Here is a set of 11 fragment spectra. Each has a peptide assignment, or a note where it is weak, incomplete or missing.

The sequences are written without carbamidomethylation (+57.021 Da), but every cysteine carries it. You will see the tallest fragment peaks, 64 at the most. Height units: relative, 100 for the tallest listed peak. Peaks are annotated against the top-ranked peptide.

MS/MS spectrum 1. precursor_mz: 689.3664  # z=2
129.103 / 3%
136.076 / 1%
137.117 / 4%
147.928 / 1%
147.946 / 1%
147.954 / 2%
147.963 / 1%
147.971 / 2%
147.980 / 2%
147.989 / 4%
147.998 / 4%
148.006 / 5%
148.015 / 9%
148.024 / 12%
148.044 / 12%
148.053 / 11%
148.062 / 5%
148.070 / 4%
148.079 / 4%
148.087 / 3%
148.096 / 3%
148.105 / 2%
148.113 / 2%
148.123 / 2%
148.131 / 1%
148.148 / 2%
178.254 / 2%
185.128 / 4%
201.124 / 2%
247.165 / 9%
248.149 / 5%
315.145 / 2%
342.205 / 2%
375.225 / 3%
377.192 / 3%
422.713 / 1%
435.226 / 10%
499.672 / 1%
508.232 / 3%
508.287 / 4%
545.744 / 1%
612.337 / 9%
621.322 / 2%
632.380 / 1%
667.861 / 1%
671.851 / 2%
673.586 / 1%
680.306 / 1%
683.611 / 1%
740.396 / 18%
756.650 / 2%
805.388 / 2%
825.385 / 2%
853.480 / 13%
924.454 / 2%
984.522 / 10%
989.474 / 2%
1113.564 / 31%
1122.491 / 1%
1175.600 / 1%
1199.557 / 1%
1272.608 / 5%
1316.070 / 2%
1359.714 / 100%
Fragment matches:
- 185.128: y1 +R[+10.0083]
- 612.337: y5
- 740.396: y6 +Q
- 853.480: y7 +L
- 984.522: y8 +M
- 1113.564: y9 +E
- 247.165: b2-H2O
- 248.149: b2-NH3
- 377.192: b3-NH3
- 508.232: b4-NH3
- 621.322: b5-NH3
- 1175.600: b10-H2O
Leading candidate: QK[+8.0142]EMLQAQLDR[+10.0083] (99%)
Calculated monoisotopic mass: 1376.7201 Da | Protein match: Stalled ribosome sensor GCN1 (GCN1, Q92616) | Organism: Homo sapiens

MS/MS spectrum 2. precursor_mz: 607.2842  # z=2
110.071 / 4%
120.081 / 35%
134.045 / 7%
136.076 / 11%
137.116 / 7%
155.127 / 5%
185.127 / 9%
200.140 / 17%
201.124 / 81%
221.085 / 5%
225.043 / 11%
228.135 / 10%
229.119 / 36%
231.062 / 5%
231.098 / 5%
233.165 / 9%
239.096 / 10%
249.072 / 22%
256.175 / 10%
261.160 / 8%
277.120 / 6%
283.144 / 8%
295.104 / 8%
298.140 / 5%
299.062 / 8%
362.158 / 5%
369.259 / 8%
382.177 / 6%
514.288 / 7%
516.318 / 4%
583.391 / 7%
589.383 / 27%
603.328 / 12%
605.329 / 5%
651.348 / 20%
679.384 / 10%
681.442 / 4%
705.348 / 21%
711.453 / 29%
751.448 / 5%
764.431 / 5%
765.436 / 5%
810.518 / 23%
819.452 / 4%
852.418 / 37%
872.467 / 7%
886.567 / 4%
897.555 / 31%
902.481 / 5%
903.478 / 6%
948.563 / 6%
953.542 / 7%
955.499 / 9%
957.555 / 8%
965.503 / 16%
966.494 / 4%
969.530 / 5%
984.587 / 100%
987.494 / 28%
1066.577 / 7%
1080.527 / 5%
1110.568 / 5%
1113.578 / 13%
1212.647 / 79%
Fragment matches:
- 134.045: y1 +D
- 249.072: y2 +D
- 362.158: y3 +L
- 705.348: b6
- 852.418: b7 +F
- 965.503: b8 +L
- 1080.527: b9 +D
- 231.062: y2-H2O
- 120.081: Imm-F
- 136.076: Imm-Y
Leading candidate: K[+8.0142]SGNYFFLDD (65%)

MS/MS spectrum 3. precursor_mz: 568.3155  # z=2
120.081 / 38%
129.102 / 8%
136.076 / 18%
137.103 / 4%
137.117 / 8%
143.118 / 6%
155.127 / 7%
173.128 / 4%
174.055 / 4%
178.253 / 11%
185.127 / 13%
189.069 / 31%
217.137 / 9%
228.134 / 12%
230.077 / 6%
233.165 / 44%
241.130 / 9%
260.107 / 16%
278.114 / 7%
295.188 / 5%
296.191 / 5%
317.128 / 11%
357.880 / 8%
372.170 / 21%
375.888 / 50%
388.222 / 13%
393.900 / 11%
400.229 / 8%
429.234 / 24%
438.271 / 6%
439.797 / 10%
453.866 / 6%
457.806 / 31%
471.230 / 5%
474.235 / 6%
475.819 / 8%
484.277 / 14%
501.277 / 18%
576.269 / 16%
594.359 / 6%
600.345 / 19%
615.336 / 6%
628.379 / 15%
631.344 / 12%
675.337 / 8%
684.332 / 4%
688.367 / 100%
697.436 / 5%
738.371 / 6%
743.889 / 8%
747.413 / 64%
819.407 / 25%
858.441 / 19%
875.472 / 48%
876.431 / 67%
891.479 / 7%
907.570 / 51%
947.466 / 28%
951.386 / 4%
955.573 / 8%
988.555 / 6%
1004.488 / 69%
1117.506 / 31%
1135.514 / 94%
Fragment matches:
- 155.127: y1 +K[+8.0142]
- 400.229: y4 +GTS
- 501.277: y5 +T
- 600.345: y6 +V
- 747.413: y7 +F
- 875.472: y8 +Q
- 988.555: y9 +L
- 137.117: y1-H2O
- 858.441: y8-NH3
- 429.234: y8-H2O^2+
- 233.165: a2
- 120.081: Imm-F
Leading candidate: FLQFVTGTSK[+8.0142] (99%)
Calculated monoisotopic mass: 1134.6165 Da | Protein match: E3 ubiquitin-protein ligase HUWE1 (HUWE1, Q7Z6Z7) | Organism: Homo sapiens

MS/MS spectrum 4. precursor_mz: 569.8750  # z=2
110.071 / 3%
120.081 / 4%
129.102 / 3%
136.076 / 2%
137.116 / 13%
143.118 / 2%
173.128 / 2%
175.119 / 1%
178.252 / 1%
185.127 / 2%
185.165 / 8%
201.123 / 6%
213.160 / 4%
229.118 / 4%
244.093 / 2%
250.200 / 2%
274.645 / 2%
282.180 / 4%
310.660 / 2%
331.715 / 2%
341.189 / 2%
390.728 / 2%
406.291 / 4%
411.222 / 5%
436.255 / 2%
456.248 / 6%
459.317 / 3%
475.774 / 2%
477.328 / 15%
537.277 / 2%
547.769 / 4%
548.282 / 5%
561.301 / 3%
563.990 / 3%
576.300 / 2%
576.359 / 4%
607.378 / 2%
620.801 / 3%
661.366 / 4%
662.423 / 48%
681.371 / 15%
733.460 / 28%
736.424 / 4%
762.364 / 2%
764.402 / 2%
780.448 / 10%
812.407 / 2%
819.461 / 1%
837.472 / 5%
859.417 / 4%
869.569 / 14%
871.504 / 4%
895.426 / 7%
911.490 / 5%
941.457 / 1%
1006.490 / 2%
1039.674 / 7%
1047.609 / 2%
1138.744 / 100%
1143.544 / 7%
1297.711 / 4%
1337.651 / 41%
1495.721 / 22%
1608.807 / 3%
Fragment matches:
- 185.127: y1 +R[+10.0083]
- 282.180: y2 +P
- 662.423: y6
- 331.715: y6^2+
- 733.460: y7 +A
- 869.569: y8 +K[+8.0142]
- 1039.674: y10 +GL
- 406.291: b4
- 477.328: b5 +A
- 459.317: b5-H2O
- 129.102: a2
- 1138.744: p
Leading candidate: VGLK[+8.0142]APGIIPR[+10.0083] (99%)
Calculated monoisotopic mass: 1137.7353 Da | Protein match: ATP synthase F(1) complex subunit alpha, mitochondrial (ATP5F1A, P25705) | Organism: Homo sapiens

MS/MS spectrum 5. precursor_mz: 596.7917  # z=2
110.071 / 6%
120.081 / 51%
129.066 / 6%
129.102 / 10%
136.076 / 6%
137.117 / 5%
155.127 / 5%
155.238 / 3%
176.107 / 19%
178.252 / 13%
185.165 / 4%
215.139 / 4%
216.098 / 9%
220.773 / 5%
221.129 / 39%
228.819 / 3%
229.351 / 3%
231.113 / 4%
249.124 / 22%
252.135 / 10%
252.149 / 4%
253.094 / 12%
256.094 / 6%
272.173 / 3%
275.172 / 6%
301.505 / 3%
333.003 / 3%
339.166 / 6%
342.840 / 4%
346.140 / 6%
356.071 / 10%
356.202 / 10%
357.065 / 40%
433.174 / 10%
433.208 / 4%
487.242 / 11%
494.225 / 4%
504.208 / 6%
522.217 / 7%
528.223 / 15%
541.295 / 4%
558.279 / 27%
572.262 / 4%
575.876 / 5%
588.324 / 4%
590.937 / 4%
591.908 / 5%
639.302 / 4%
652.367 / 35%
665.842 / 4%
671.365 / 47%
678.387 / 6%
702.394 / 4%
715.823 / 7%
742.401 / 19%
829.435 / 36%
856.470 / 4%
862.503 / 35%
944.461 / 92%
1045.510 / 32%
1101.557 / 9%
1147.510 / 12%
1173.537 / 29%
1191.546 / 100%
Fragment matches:
- 155.127: y1 +K[+8.0142]
- 356.202: y3 +NS
- 487.242: y4 +M
- 558.279: y5 +A
- 671.365: y6 +I
- 742.401: y7 +A
- 829.435: y8 +S
- 944.461: y9 +D
- 1045.510: y10 +T
- 249.124: b2 +FT
- 522.217: b5 +DSA
- 137.117: y1-H2O
- 231.113: b2-H2O
- 346.140: b3-H2O
- 433.174: b4-H2O
- 504.208: b5-H2O
- 221.129: a2
- 494.225: a5
- 120.081: Imm-F
Leading candidate: FTDSAIAMNSK[+8.0142] (99%)
Calculated monoisotopic mass: 1191.5685 Da | Protein match: Ataxin-2-like protein (ATXN2L, Q8WWM7) | Organism: Homo sapiens

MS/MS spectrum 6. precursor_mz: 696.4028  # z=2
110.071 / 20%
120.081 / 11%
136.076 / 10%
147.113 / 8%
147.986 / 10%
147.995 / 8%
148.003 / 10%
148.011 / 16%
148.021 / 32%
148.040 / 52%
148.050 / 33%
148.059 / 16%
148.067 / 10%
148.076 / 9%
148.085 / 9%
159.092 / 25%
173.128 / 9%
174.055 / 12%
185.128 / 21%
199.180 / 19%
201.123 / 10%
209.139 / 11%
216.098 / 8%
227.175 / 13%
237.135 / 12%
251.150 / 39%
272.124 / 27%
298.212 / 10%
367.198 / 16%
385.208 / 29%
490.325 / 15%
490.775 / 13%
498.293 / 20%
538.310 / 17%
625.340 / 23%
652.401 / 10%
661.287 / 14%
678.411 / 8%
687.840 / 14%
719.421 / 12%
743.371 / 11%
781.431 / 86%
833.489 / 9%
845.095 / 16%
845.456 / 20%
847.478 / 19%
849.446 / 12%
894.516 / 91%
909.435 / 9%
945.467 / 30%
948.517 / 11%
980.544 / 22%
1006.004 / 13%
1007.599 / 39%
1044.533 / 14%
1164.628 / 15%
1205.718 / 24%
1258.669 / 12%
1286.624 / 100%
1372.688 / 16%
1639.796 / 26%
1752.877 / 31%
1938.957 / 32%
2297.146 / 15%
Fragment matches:
- 538.310: y5
- 625.340: y6 +S
- 781.431: y8 +GV
- 894.516: y9 +L
- 1007.599: y10 +I
- 272.124: b3 +EAA
- 385.208: b4 +L
- 498.293: b5 +I
- 367.198: b4-H2O
- 298.212: internal ALI
Leading candidate: EAALILGVSPTANK[+8.0142] (90%)
Calculated monoisotopic mass: 1390.7911 Da | Protein match: Mitochondrial import inner membrane translocase subunit TIM14 (DNAJC19, Q96DA6) | Organism: Homo sapiens

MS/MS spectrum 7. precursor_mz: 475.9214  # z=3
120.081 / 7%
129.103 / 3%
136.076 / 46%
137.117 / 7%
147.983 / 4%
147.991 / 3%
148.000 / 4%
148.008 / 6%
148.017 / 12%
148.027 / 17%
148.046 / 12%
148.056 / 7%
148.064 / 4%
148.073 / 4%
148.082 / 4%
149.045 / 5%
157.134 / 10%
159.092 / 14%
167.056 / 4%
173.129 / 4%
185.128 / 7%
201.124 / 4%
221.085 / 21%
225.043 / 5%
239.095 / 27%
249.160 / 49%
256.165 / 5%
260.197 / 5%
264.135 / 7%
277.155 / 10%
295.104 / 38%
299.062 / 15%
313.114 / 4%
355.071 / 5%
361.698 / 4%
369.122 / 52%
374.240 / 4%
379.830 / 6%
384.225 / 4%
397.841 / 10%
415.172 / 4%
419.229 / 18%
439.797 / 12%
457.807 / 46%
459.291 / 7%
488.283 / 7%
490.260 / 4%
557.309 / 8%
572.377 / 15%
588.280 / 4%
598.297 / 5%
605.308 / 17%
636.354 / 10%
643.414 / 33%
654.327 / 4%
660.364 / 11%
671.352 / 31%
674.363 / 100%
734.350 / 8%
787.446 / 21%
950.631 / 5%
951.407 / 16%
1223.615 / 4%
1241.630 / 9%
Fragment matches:
- 256.165: y2 +AR[+10.0083]
- 419.229: y3 +Y
- 605.308: y4 +W
- 734.350: y5 +E
- 185.128: b2 +AI
- 1241.630: b10
- 588.280: y4-NH3
- 1223.615: b10-H2O
- 157.134: a2
- 136.076: Imm-Y
- 159.092: Imm-W
Leading candidate: AIK[+8.0142]ELEEWYAR[+10.0083] (80%)

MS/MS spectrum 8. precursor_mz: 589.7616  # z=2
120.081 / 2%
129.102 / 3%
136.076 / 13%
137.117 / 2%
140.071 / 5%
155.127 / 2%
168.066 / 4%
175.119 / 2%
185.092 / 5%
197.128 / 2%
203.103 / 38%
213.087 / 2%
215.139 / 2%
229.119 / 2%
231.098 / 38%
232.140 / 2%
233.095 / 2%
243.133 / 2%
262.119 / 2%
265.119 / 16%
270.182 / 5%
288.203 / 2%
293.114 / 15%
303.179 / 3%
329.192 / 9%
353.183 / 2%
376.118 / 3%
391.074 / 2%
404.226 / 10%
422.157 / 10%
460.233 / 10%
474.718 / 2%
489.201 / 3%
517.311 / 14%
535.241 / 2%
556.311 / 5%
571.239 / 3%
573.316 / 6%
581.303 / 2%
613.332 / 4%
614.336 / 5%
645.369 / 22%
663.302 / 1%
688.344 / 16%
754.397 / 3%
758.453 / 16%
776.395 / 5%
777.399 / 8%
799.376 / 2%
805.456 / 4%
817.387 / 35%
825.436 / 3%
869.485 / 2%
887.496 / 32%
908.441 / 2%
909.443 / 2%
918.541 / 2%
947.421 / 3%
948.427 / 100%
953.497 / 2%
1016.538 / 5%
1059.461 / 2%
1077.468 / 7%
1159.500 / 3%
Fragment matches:
- 155.127: y1 +K[+8.0142]
- 329.192: y3 +SS
- 460.233: y4 +M
- 573.316: y5 +L
- 688.344: y6 +D
- 817.387: y7 +E
- 948.427: y8 +M
- 474.718: y8^2+
- 1077.468: y9 +E
- 231.098: b2 +TE
- 137.117: y1-H2O
- 799.376: y7-H2O
- 1059.461: y9-H2O
- 213.087: b2-H2O
- 203.103: a2
- 229.119: internal DL
- 376.118: internal MED
- 489.201: internal MEDL
Leading candidate: TEMEDLMSSK[+8.0142] (99%)
Calculated monoisotopic mass: 1177.5086 Da | Protein match: Myosin-9 (MYH9, P35579) | Organism: Homo sapiens

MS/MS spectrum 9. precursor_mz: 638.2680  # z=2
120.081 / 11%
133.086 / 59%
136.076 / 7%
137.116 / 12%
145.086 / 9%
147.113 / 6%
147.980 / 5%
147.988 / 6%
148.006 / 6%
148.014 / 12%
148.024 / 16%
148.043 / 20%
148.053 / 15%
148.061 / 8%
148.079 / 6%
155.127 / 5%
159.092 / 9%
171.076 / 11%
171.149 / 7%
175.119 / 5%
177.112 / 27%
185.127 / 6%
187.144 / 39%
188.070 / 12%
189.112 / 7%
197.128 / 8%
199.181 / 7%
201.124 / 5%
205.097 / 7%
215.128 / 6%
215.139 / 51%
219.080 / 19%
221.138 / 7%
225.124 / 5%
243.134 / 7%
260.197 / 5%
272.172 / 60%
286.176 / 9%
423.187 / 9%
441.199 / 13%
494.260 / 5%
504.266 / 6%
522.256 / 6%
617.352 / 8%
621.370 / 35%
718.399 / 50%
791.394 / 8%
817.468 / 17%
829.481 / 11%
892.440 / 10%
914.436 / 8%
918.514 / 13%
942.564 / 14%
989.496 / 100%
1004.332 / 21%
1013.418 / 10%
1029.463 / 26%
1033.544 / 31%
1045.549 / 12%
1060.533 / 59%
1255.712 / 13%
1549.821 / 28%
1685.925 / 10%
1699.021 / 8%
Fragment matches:
- 155.127: y1 +K[+8.0142]
- 914.436: y7
- 1029.463: y8 +D
- 137.116: y1-H2O
- 219.080: a2
- 159.092: Imm-W
Leading candidate: DMDDEESWIK[+8.0142] (65%)

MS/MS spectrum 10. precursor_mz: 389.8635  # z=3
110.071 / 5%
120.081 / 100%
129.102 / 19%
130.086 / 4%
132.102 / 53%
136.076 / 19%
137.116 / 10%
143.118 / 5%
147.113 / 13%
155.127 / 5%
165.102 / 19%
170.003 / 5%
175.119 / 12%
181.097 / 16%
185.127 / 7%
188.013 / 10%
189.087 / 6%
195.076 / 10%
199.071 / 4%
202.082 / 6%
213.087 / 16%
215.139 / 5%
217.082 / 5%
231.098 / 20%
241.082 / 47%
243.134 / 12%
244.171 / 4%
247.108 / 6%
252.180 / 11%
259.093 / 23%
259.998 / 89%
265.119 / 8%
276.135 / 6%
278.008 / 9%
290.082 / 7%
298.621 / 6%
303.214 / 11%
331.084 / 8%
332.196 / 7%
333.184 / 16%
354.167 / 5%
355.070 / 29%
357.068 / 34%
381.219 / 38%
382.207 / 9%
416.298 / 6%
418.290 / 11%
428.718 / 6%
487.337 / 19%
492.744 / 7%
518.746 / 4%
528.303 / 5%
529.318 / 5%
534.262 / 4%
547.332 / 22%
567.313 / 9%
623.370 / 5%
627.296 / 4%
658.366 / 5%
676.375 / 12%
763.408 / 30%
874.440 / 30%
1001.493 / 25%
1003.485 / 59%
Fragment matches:
- 155.127: y1 +K[+8.0142]
- 252.180: y2 +P
- 418.290: y3 +R[+10.0083]
- 547.332: y4 +E
- 676.375: y5 +E
- 763.408: y6 +S
- 382.207: y6^2+
- 276.135: b2 +FQ
- 137.116: y1-H2O
- 529.318: y4-H2O
- 658.366: y5-H2O
- 874.440: y7-H2O
- 1003.485: y8-NH3
- 120.081: Imm-F
Leading candidate: FQESEER[+10.0083]PK[+8.0142] (99%)
Calculated monoisotopic mass: 1166.5687 Da | Protein match: Heat shock 70 kDa protein 4 (HSPA4, P34932) | Organism: Homo sapiens

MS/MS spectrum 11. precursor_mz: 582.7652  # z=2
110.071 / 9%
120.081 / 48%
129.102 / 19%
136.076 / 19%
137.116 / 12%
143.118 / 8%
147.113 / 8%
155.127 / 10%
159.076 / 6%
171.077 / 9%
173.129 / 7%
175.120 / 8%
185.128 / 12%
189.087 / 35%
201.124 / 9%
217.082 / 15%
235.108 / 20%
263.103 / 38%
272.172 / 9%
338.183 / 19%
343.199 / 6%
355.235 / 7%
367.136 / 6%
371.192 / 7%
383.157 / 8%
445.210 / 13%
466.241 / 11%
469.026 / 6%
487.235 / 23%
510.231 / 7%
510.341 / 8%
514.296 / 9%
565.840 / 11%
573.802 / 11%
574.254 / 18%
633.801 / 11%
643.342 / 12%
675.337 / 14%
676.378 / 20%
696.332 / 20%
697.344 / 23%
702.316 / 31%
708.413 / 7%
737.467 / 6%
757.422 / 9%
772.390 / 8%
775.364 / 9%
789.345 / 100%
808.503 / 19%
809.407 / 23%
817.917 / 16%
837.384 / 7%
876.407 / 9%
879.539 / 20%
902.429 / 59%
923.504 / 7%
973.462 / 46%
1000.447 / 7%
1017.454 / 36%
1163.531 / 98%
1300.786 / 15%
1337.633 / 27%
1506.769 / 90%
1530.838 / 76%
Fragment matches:
- 185.128: y1 +R[+10.0083]
- 445.210: y3 +ME
- 574.254: y4 +E
- 702.316: y5 +Q
- 789.345: y6 +S
- 902.429: y7 +L
- 1017.454: y8 +D
- 263.103: b2 +FD
- 235.108: a2
- 120.081: Imm-F
Leading candidate: FDLSQEMER[+10.0083] (99%)
Calculated monoisotopic mass: 1163.5156 Da | Protein match: Ankyrin repeat domain-containing protein 13A (ANKRD13A, Q8IZ07) | Organism: Homo sapiens

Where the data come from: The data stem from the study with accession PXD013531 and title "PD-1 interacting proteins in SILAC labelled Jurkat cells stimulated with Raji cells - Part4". Source species: Homo sapiens. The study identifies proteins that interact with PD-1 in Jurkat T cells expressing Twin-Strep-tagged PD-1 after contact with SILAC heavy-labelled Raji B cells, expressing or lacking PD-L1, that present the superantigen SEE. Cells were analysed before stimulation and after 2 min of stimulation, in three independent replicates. The protease used was trypsin. Data acquired on Orbitrap Fusion Lumos. Note that fragments of known charge are reported as if singly charged.